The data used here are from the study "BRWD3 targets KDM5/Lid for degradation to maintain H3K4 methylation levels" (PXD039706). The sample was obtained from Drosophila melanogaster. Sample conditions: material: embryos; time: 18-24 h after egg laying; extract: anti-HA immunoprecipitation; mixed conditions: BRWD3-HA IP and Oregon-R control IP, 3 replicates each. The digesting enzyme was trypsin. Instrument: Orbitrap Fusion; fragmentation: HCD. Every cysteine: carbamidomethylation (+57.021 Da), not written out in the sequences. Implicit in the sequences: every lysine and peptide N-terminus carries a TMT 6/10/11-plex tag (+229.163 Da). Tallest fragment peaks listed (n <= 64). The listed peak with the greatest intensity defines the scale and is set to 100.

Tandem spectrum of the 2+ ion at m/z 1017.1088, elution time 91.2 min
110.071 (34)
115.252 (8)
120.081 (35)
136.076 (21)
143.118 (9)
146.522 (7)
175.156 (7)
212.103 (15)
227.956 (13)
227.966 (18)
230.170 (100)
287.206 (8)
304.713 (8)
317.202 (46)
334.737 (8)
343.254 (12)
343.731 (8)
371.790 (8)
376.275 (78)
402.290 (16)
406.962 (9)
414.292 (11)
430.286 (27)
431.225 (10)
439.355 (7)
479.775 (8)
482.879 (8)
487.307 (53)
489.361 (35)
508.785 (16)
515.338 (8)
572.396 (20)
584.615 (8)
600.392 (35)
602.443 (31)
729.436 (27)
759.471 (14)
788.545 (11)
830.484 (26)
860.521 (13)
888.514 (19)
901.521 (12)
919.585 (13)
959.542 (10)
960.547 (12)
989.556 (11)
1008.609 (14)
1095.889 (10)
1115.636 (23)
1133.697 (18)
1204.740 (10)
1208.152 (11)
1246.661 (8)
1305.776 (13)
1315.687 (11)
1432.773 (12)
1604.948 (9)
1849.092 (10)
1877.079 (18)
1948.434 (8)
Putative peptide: SLGIETAGGVMSVLIK (almost certain, 99%)
Formula: C85[13C]8H163N19[15N]2O26S; Monoisotopic mass: 2032.2008 Da; Precursor mass error: +1.1 ppm; Bonds covered: 12 of 15; Organism: Drosophila melanogaster; Neutral mass: 2032.203 Da; Peptide ends: one end was not made by the enzyme; Residues whose order the peaks leave open: G8-V10, S12-V13
Fragment annotation: intact tag at 230.170 | b1 at 317.202 | y1 at 376.275 | a2 at 402.290 | b2 at 430.286 | b3 at 487.307 | y2 at 489.361 | a4 at 572.396 | b4 at 600.392 | y3 at 602.443 | b5 at 729.436 | y5 at 788.545 | b6 at 830.484 | b7 at 901.521 | y6 at 919.585